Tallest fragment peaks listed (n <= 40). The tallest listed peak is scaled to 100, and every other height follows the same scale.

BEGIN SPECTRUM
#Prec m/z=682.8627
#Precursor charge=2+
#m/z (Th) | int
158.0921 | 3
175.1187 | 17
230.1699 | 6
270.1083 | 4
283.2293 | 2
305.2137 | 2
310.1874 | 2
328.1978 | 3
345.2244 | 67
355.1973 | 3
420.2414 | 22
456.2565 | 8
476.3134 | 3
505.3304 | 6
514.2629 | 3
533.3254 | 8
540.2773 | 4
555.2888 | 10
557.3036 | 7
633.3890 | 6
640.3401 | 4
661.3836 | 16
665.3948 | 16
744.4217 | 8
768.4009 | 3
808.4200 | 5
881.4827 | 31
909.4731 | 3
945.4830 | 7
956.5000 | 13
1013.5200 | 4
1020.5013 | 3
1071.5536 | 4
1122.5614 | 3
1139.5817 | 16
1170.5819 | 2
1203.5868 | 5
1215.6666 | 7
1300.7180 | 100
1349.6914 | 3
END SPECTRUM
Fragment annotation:
- y1-NH3, 158.0921
- y1, 175.1187
- int(PDG), 270.1083
- intact tag, 305.2137
- y3-NH3, 328.1978
- y3, 345.2244
- b1, 420.2414
- a2, 505.3304
- b2, 533.3254
- y5-NH3, 540.2773
- y5, 557.3036
- a3, 633.3890
- y6-CH4SO, 640.3401
- b3, 661.3836
- b4-CH4SO, 744.4217
- y7-CH4SO, 768.4009
- b4, 808.4200
- y8-CH4SO, 881.4827
- y8, 945.4830
- b6-CH4SO, 956.5000
- b7-CH4SO, 1013.5200
- b6, 1020.5013
Best candidate: (tmtpro)-DIQM(ox)PDGIR
How sure: 99%
Also possible: none
Mods: a TMTpro tag on the N-terminus and oxidation on M4 | Mass error: +1.3 ppm | Share of listed intensity explained: 55% | Bonds covered: 6 of 8 | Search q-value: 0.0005 | Organism: Mus musculus | Residues the ladder does not order: P5-D6, G7-I8

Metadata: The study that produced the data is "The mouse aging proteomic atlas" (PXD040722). The sample material stems from Mus musculus. Recorded for this sample: strain: C57BL/6J; genotype: wild type; mixed in run: ages 6, 15, 24 and 30 months. Protease: trypsin. Instrument: Orbitrap Fusion Lumos.